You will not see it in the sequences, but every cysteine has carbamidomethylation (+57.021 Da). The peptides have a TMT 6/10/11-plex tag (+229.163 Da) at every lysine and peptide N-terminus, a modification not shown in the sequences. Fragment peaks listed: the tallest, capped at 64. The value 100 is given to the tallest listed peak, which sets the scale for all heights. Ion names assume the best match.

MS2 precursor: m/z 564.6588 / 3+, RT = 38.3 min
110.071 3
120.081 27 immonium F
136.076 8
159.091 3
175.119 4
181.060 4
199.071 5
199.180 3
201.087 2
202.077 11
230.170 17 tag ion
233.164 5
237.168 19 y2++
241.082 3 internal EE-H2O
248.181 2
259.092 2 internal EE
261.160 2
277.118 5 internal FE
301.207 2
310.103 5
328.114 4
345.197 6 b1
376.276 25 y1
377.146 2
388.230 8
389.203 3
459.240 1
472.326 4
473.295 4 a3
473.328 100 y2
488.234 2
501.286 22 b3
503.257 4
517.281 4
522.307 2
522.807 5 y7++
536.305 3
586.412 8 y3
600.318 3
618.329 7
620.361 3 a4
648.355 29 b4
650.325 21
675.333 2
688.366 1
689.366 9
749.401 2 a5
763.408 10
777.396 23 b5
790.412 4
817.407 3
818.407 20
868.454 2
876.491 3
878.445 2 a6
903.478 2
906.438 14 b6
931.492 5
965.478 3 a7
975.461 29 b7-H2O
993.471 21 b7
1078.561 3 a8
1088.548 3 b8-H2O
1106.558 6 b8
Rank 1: DGVFEESLLPK, 99%
Mods: only the fixed ones | Elemental formula: C72[13C]8H128N14[15N]2O23 | Mass error: -0.1 ppm | Share of listed intensity explained: 67% | Bond coverage: 9 of 10 | Neutral mass: 1690.955 Da

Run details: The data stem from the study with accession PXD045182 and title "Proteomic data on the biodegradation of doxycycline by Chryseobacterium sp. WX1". Origin (species): Chryseobacterium sp. P567. The sample: strain: WX1; material: cells; time: 24 h; medium: doxycycline degradation medium. The proteins were cleaved with trypsin. Spectra were recorded on Orbitrap Exploris 480 using HCD fragmentation.